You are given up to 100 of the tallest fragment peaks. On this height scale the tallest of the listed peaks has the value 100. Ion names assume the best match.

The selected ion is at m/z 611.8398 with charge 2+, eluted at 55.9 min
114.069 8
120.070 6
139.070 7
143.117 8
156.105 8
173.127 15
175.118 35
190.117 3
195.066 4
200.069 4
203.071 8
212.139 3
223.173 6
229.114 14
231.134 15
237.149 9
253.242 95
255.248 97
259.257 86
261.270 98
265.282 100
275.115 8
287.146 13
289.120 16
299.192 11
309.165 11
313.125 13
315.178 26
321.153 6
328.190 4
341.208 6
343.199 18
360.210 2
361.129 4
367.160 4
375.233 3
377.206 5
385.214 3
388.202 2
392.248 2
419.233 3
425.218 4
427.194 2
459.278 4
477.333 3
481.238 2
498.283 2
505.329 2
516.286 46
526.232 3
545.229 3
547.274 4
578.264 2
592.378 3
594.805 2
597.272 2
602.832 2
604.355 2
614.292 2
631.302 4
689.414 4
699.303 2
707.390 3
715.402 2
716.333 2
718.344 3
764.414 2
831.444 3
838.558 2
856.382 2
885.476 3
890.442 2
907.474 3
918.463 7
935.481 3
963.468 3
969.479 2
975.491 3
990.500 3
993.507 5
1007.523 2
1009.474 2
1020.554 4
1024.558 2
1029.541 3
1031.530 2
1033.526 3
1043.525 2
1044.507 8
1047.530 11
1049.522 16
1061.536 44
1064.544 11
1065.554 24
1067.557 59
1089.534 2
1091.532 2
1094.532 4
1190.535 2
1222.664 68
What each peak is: {"y1 +R": 175.118, "y5": 516.286, "y7 +SD": 718.344, "y8 +I": 831.444, "b1 +[TMTpro]-S": 392.248, "b2 +I": 505.329, "b4 +SD": 707.390, "b5 +G": 764.414, "b7 +NG": 935.481, "y6-NH3": 614.292, "b7-NH3": 918.463, "b8-NH3": 1031.530, "a2": 477.333, "precursor-H2O 2+": 602.832, "precursor": 1222.664}
Possible identities:
1) [TMTpro]-SISDGNGLR (low, 60%)

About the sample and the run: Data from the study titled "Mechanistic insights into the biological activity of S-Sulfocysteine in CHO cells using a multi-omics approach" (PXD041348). The biological source of the sample is Cricetulus griseus. Sample details: run type: fraction series; strain: CHO-K1 GS; material: cells; extract: tryptic peptides, high pH reversed-phase fraction; fraction: fraction 2. The digesting enzyme was trypsin. Source instrument: timsTOF Pro.